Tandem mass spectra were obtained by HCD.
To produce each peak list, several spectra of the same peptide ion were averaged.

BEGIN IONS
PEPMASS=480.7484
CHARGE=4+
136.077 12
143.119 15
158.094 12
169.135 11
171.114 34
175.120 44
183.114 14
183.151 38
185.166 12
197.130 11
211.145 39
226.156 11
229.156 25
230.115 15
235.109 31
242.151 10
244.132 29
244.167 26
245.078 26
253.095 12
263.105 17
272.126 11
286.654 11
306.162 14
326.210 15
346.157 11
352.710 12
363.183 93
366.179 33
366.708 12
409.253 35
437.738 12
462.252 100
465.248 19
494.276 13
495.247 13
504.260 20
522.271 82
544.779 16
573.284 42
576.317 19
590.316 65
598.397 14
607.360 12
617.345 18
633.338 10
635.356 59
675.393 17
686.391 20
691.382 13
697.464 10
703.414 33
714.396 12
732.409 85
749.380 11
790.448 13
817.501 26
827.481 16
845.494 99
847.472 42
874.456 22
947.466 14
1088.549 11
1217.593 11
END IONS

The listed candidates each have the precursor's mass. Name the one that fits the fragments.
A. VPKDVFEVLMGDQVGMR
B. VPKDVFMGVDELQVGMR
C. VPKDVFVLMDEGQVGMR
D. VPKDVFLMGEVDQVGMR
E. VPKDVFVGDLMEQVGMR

B; VPKDVFMGVDELQVGMR. Matched ions (b and y): 7 for A, 12 for B, 7 for C, 8 for D and 7 for E.

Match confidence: very high
Assignments: 175.120 is y1 | 306.162 is y2 | 363.183 is y3 | 462.252 is y4 | 590.316 is y5 | 947.466 is y8 | 197.130 is b2 | 686.391 is b6 | 874.456 is b8 | 1088.549 is b10 | 544.779 is b10²⁺ | 1217.593 is b11 | 158.094 is y1-NH3 | 346.157 is y3-NH3 | 573.284 is y5-NH3 | 169.135 is a2 | 272.126 is int GVD